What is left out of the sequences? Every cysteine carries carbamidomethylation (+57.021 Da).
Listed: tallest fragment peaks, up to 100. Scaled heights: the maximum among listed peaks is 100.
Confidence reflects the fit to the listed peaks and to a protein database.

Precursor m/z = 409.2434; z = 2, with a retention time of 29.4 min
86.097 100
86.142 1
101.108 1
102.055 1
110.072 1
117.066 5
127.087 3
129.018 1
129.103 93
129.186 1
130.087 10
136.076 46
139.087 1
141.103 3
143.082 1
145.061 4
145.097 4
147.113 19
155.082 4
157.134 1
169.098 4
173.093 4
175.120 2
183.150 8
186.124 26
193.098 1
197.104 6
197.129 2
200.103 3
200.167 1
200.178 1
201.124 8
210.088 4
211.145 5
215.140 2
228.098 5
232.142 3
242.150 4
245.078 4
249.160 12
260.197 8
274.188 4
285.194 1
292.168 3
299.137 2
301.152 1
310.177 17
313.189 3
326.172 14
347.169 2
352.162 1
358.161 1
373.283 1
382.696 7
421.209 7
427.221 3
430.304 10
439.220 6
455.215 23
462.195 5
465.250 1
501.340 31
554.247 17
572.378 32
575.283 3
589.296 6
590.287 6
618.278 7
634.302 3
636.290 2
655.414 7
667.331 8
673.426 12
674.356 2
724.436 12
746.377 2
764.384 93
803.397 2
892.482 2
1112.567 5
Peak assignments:
86.097,immonium L/I
101.108,immonium K
117.066,a2
129.103,y1-18
130.087,y1-17
145.061,b2
147.113,y1
200.103,internal AAG
228.098,b3-18
242.150,internal AGL
260.197,y2
299.137,b4-18
301.152,internal TAAG
313.189,internal AAGL
373.283,y3
430.304,y4
501.340,y5
572.378,y6
655.414,y7-18
673.426,y7
Assignment: GSTAAGLLK
Certainty: secure
Alternative assignments: none close
PTMs: none
Chemical formula: C35H64N10O12
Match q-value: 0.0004
Precursor neutral mass: 816.472 Da
Probable second peptide in the scan: IYGKPIDEYK (3+, m/z 409.22): y2 310.177, y3 439.220, y4 554.247, y5 667.331, y6 764.384, y7 892.482, y9 1112.567

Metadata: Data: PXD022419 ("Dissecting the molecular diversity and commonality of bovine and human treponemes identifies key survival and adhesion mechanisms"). Recorded for this sample: organism: Treponema phagedenis; material: cell pellet. Digestion: trypsin. Instrument of acquisition: Q Exactive.